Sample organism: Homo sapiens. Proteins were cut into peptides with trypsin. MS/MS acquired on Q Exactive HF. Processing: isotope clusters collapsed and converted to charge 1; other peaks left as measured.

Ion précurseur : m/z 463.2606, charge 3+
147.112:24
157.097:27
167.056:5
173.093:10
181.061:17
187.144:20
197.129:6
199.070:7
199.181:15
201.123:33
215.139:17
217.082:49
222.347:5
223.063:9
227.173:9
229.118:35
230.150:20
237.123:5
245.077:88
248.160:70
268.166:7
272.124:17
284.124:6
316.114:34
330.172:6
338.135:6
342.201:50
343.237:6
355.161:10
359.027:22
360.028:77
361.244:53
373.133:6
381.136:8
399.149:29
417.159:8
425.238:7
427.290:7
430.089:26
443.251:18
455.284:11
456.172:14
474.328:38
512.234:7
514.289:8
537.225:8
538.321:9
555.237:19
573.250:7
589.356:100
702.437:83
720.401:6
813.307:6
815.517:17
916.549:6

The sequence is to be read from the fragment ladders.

For precursor m/z 463.2606 and charge 3+: neutral mass 1386.760 Da.

Start at 19.018 (water plus a proton) and follow the y series from the C-terminus:
y1 147.112: +128.094 = K
y2 248.160: +101.048 = T
y3 361.244: +113.084 = L/I
y4 474.328: +113.084 = L/I
y5 589.356: +115.028 = D
y6 702.437: +113.081 = L/I
y7 815.517: +113.080 = L/I
Between the last y ion and the whole peptide (MH+): 572.25 = an unread stretch

b series, read from the N-terminus, starting from a proton (1.007):
b ion 157.097: +156.090 = possibly R, or G + V
b ion 272.124: +115.027 = D
b ion 573.250: +301.126 = possibly D + W

What the steps support is <gap 156.090>D<gap 301.126>LLDLLTK; they leave the rest open. L is written for L/I.

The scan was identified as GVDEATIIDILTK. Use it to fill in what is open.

Gap 156.090 -> GV (156.090)
Gap 301.126 -> EAT (301.127)
Calculated mass 1386.761 Da; observed 1386.760 Da.

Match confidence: near certain
Assigned peaks: y1 (147.112); b2 (157.097); y2-H2O (230.150); y2 (248.160); b3 (272.124); DEA internal (316.114); IID internal (342.201); y3-H2O (343.237); y3 (361.244); DEAT internal (417.159); TIID internal (443.251); IIDI internal (455.284); y4 (474.328); b6-H2O (555.237); b6 (573.250); y5 (589.356); y6 (702.437); y7 (815.517)